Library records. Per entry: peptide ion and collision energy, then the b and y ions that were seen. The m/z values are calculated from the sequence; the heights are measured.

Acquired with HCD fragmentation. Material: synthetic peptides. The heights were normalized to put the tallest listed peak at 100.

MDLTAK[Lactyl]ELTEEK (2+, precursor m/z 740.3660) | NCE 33
147.113 12 y1+
247.075 100 b2+
276.155 18 y2+
360.159 25 b3+
405.198 13 y3+
461.206 11 b4+
474.748 5 y7++
506.246 43 y4+
510.266 2 y8++
532.244 3 b5+
560.790 3 y9++
617.332 2 y10++
619.330 36 y5+
732.360 30 b6+
748.372 45 y6+
861.402 3 b7+
948.488 69 y7+
974.486 3 b8+
1019.526 89 y8+
1120.573 79 y9+
1233.657 19 y10+
1348.684 17 y11+

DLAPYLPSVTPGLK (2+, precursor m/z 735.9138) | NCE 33
147.113 2 y1+
229.118 31 b2+
260.197 1 y2+
300.155 5 b3+
317.218 2 y3+
397.208 2 b4+
399.740 6 y8++
414.271 40 y4+
456.282 3 y9++
515.319 10 y5+
560.271 2 b5+
586.340 4 y11++
614.387 2 y6+
621.858 1 y12++
673.356 2 b6+
701.419 5 y7+
798.472 100 y8+
911.556 18 y9+
1074.619 7 y10+
1171.672 19 y11+
1242.709 1 y12+

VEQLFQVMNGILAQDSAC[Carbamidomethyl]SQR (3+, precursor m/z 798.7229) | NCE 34
175.119 62 y1+
229.118 33 b2+
303.178 6 y2+
357.177 47 b3+
390.210 21 y3+
470.261 12 b4+
550.240 26 y4+
617.329 13 b5+
621.277 24 y5+
708.309 77 y6+
745.388 20 b6+
823.336 100 y7+
844.456 19 b7+
951.395 76 y8+
975.497 6 b8+
1022.432 99 y9+
1135.516 74 y10+
1146.561 34 b10+
1305.622 8 y12+
1550.705 7 y14+

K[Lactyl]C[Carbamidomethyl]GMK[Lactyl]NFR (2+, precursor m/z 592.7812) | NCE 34
175.119 8 y1+
322.187 5 y2+
384.197 1 y5++
418.175 8 b3+
436.230 10 y3+
636.346 15 y4+
767.387 9 y5+
824.408 100 y6+